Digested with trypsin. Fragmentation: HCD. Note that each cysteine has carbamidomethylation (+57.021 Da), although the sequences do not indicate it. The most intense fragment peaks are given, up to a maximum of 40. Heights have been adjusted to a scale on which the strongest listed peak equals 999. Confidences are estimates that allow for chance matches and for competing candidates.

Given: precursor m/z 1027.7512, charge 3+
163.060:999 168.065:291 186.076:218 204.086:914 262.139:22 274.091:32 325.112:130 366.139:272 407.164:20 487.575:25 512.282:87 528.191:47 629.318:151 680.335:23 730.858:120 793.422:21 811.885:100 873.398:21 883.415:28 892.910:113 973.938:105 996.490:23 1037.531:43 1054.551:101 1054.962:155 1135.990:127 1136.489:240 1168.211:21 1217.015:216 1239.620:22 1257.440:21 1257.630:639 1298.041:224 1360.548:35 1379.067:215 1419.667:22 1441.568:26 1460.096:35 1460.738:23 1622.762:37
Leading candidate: IVNESHLDK, glycosylated (about 2027 Da of glycan, composition uncertain)
Certainty: 90%
Alternatives: none found
Measured neutral mass: 3080.232 Da
Explained peaks:
HexNAc-2H2O oxonium 168.065
HexNAc-H2O oxonium 186.076
HexNAc oxonium 204.086
y2 262.139
HexHexNAc oxonium 366.139
Y2³⁺ 487.575
y4 512.282
Hex2HexNAc oxonium 528.191
Y1²⁺ 629.318
b6 680.335
Y2²⁺ 730.858
b7 793.422
Y3²⁺ 811.885
Y4²⁺ 892.910
Y5²⁺ 973.938
Y0 1054.551
Y1 1257.630
Y2 1460.738
Y3 1622.762